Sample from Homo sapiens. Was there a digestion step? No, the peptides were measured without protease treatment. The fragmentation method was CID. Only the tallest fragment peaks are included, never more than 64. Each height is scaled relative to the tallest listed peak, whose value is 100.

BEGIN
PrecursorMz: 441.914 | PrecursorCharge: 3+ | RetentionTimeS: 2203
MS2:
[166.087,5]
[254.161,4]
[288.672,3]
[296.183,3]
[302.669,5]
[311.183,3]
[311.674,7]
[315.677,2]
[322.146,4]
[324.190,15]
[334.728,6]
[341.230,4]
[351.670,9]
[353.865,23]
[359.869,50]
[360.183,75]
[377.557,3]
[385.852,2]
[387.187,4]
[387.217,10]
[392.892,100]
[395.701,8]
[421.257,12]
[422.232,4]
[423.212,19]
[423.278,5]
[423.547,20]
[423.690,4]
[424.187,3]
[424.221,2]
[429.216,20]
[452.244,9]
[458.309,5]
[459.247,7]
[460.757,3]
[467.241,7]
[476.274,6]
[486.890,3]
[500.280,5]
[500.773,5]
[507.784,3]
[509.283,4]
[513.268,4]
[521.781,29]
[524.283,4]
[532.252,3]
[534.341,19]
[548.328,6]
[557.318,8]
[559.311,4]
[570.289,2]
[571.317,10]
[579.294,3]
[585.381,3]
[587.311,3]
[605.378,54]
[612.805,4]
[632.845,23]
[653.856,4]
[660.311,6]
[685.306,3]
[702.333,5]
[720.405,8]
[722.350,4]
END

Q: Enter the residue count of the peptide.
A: 10 residues long.

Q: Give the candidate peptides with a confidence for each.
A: RRYQDAIRVF, almost certain

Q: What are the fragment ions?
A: 166.087: y1+ | 296.183: b2-NH3+ | 302.669: b4++ | 341.230: int AIR | 351.670: b5-NH3++ | 360.183: b5++ | 387.187: b6-NH3++ | 395.701: b6++ | 421.257: y3+ | 452.244: b7++ | 459.247: b3-NH3+ | 476.274: b3+ | 521.781: b8-NH3++ | 534.341: y4+ | 571.317: b9-NH3++ | 587.311: b4-NH3+ | 605.378: y5+ | 702.333: b5-NH3+ | 720.405: y6+

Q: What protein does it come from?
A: Eukaryotic translation initiation factor 3 subunit L (EIF3L, Q9Y262), residues 327 to 336.

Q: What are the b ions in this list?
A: b3, b4, b5, b6 and b7.

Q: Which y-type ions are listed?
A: y1, y3, y4, y5 and y6.

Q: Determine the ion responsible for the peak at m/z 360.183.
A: m/z 360.183 is due to b5++, that is, the first 5 residues (RRYQD), charge 2+.